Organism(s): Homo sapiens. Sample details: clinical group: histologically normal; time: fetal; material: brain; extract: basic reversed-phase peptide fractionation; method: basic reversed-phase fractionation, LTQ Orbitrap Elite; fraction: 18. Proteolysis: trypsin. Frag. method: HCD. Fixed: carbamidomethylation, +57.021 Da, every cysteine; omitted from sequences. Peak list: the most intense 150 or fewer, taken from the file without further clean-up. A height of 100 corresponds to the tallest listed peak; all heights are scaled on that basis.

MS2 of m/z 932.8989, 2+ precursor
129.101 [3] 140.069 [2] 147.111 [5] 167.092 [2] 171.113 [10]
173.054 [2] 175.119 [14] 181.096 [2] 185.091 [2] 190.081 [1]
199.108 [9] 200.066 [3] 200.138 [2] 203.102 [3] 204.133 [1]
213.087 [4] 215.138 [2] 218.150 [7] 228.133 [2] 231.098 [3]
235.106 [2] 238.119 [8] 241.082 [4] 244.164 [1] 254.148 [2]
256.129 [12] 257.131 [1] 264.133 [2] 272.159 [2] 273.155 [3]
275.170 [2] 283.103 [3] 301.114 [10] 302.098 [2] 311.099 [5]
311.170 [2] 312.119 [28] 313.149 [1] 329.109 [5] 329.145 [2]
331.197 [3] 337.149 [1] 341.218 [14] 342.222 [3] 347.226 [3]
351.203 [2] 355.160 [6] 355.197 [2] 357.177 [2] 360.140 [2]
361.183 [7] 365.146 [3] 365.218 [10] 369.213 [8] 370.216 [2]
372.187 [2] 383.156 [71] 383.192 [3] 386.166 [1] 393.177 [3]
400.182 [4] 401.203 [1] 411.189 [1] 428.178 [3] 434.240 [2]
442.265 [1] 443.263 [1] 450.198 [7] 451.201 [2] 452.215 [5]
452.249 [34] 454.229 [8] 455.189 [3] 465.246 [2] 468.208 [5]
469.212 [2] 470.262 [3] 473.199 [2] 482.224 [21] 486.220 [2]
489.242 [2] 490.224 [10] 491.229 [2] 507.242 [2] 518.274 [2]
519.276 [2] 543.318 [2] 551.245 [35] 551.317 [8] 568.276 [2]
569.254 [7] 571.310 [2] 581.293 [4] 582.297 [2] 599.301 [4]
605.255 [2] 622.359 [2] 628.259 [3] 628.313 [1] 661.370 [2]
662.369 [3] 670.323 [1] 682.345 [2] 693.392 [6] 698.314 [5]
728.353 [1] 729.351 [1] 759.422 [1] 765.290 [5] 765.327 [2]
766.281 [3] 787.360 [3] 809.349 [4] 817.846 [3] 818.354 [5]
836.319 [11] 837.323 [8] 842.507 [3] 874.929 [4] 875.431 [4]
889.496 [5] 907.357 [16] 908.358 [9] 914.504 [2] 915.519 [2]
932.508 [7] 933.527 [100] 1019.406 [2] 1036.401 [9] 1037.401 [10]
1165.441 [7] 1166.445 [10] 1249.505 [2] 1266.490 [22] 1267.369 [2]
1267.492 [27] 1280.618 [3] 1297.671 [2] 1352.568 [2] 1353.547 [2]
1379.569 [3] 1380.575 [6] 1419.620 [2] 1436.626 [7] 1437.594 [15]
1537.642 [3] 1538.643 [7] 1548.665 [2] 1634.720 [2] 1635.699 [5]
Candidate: ETPTGLTEEAACDEGQ[Deamidated]R (very high)
PTMs: deamidation on Q16 | Calculated monoisotopic mass: 1863.7793 Da | Precursor error: +2.1 ppm | Matched intensity: 24% | Backbone bonds with an ion: 12 of 16 | Protein: Ankyrin-2 (ANK2, Q01484) | Organism: Homo sapiens | Neutral mass: 1863.783 Da | Order taken from the database: E1-T2, T4-G5, A11-C12, G15-Q16
What each peak is: y(1) = 175.119, a(2) = 203.102, b(2)-H2O = 213.087, b(2) = 231.098, y(3) = 361.183, b(4)-H2O = 411.189, b(5)-H2O = 468.208, b(5)-H2O M+1 = 469.212, y(4)-NH3 = 473.199, b(5) = 486.220, y(4) = 490.224, y(4) M+1 = 491.229, a(6) = 571.310, b(6)-H2O = 581.293, b(6)-H2O M+1 = 582.297, b(6) = 599.301, y(5) = 605.255, b(7)-H2O = 682.345, y(15)^2 = 817.846, y(15)^2 M+1 = 818.354, y(7) = 836.319, y(7) M+1 = 837.323, y(8) = 907.357, y(8) M+1 = 908.358, y(9) = 1036.401, y(9) M+1 = 1037.401, y(10) = 1165.441, y(10) M+1 = 1166.445, y(11) = 1266.490, y(11) M+1 = 1267.492, y(12) = 1379.569, y(14) = 1537.642